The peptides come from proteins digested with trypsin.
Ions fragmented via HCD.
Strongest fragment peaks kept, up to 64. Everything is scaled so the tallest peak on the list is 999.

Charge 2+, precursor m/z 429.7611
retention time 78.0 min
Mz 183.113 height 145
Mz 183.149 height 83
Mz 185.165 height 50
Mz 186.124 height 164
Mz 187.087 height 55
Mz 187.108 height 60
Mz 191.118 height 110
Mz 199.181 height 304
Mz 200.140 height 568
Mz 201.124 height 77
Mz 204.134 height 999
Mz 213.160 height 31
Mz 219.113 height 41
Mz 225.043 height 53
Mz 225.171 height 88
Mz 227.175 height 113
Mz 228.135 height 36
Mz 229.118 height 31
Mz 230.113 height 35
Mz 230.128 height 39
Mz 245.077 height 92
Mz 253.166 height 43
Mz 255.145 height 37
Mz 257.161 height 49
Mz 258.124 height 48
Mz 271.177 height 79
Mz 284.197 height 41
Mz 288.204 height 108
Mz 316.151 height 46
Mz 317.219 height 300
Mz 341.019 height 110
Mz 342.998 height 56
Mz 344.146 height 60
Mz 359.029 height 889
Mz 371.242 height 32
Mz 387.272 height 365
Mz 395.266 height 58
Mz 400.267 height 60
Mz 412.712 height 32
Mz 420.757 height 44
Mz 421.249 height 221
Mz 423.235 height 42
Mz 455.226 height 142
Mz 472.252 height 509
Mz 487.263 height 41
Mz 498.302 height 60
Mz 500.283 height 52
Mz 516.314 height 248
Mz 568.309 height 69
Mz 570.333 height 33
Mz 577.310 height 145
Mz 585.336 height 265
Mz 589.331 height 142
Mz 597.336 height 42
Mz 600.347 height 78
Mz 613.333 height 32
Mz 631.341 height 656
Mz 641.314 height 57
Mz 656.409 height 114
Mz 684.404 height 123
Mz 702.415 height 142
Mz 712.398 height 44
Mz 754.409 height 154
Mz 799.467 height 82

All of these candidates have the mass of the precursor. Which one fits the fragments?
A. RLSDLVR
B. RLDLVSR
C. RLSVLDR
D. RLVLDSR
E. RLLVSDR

Result: A, RLSDLVR.

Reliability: very high, 99%
Explained peaks: y3 at 387.27; y5 at 589.33; y6 at 702.42; b4 at 472.25; b5 at 585.34; b6 at 684.40; y2-NH3 at 257.16; b2-NH3 at 253.17; b4-NH3 at 455.23; b5-NH3 at 568.31; a6 at 656.41; prec-H2O++ at 420.76; prec-NH3++ at 421.25; int(LSD) at 316.15